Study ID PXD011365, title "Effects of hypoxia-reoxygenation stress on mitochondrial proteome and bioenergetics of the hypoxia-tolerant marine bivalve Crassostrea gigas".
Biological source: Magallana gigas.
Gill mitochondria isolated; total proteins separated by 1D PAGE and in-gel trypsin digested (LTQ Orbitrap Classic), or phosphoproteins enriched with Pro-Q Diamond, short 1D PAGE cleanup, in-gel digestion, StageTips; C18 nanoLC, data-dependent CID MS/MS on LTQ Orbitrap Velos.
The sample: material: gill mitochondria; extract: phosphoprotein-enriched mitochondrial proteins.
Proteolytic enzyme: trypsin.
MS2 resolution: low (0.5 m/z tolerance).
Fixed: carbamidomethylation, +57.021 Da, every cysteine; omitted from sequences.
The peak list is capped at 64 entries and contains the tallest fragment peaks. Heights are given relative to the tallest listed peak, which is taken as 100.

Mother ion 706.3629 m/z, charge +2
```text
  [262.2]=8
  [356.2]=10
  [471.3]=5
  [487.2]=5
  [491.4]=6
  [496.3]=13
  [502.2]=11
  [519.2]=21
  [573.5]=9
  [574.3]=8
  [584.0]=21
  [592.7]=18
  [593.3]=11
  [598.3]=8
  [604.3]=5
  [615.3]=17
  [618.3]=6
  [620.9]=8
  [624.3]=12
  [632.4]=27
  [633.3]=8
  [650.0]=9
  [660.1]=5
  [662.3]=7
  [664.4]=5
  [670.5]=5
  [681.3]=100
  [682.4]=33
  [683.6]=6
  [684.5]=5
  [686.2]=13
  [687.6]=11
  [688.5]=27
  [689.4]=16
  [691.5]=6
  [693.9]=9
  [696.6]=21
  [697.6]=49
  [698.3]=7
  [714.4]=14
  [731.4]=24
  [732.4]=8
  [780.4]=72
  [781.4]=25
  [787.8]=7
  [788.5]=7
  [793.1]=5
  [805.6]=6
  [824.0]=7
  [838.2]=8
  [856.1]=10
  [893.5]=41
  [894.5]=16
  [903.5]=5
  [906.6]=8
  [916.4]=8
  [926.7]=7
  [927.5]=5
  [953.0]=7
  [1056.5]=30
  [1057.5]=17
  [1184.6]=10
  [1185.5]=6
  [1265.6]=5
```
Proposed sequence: LNQYIVGQDYAK 99%
Monoisotopic mass: 1410.7143 Da; Mass error: -2.2 ppm; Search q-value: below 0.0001; Measured neutral mass: 1410.711 Da; Residues the ladder does not order: D9-A11
Peak annotations: [(496.3, "y4"), (624.3, "y5"), (681.3, "y6"), (780.4, "y7"), (893.5, "y8"), (1056.5, "y9"), (1184.6, "y10"), (592.7, "y10 2+"), (650.0, "y11 2+"), (356.2, "b3"), (519.2, "b4"), (632.4, "b5"), (731.4, "b6"), (788.5, "b7"), (916.4, "b8"), (1265.6, "b11"), (664.4, "y6-NH3"), (584.0, "y10-H2O 2+"), (502.2, "b4-NH3"), (615.3, "b5-NH3"), (714.4, "b6-NH3"), (604.3, "a5"), (697.6, "parent-H2O 2+"), (633.3, "b5 isotope"), (682.4, "y6 isotope"), (732.4, "b6 isotope"), (781.4, "y7 isotope"), (894.5, "y8 isotope"), (1057.5, "y9 isotope"), (1185.5, "y10 isotope")]